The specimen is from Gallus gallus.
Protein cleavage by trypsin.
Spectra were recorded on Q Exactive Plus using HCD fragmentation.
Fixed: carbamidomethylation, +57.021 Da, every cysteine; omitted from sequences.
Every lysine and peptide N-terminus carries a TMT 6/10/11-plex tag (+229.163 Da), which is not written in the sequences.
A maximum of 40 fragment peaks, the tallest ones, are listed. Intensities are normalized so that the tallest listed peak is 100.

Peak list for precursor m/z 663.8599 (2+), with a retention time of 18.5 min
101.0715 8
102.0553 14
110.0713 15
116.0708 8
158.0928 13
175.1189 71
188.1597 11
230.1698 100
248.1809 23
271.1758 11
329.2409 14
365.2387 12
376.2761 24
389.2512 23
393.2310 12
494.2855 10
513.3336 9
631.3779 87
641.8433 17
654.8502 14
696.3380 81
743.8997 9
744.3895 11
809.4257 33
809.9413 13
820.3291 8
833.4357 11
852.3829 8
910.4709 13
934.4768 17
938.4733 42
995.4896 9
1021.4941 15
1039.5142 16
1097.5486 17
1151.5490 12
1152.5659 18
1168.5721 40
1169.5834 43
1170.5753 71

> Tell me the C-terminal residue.
Arginine (R)

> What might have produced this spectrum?
YTSDIETLR, 99%

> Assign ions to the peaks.
102.06 E immonium
158.09 y1-17
175.12 y1
230.17 intact tag
271.18 y2-17
365.24 a1
389.25 y3
393.23 b1
494.29 b2
631.38 y5
654.85 prec-18(2+)
696.34 b4
809.43 b5
833.44 y7
910.47 a6
934.48 y8
938.47 b6
1021.49 b7-18
1039.51 b7

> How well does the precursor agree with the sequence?
The calculated m/z equals 663.8588; accordingly, the error equals +1.7 ppm.

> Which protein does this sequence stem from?
Desmoplakin (DSP, A0A8V0Y884), residues 1662 to 1670.